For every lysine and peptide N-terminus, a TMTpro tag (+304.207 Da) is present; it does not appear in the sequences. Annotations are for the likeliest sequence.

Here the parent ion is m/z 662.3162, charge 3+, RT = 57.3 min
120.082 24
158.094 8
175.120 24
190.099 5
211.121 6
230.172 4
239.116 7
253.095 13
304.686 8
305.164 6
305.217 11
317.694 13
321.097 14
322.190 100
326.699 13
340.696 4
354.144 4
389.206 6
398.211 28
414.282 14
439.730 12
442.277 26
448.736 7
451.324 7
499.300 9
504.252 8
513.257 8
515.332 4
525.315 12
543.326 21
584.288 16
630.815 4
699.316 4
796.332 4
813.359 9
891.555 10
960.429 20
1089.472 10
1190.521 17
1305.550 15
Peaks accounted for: Imm-F = 120.082; y1-NH3 = 158.094; y1 = 175.120; int. TH-CO = 211.121; int. TH = 239.116; int. HD = 253.095; y2-NH3 = 305.164; intact tag = 305.217; y2 = 322.190; b3++ = 340.696; int. THD = 354.144; b4-H2O++ = 389.206; b4++ = 398.211; a1 = 414.282; b5-H2O++ = 439.730; b1 = 442.277; b5++ = 448.736; b6-H2O++ = 504.252; b6++ = 513.257; a2 = 515.332; b2-H2O = 525.315; b2 = 543.326; y4 = 584.288; y5 = 699.316; y6-NH3 = 796.332; y6 = 813.359; y7 = 960.429; y8 = 1089.472; y9 = 1190.521; y10 = 1305.550
First choice: HTHDTEFNDFDFR - very strong, 99%
Chemical formula: C82[13C]7H122N22[15N]2O28
Monoisotopic mass: 1983.9036 Da
Protein: Adherens junction-associated protein 1 (Ajap1, A2ALI5)
Location: 158-170
Observed mass: 1983.927 Da
Residues the ladder does not order: F10-D11

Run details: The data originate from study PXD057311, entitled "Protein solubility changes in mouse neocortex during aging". organism=Mus musculus. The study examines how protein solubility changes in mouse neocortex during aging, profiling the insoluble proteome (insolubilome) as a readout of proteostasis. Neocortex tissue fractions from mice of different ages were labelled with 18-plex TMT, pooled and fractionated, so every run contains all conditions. Recorded for this sample: run type: fraction series; material: neocortex; fraction: basic pH fraction 42. The digesting enzyme was trypsin. MS2 spectra: HCD, acquired on Orbitrap Exploris 480.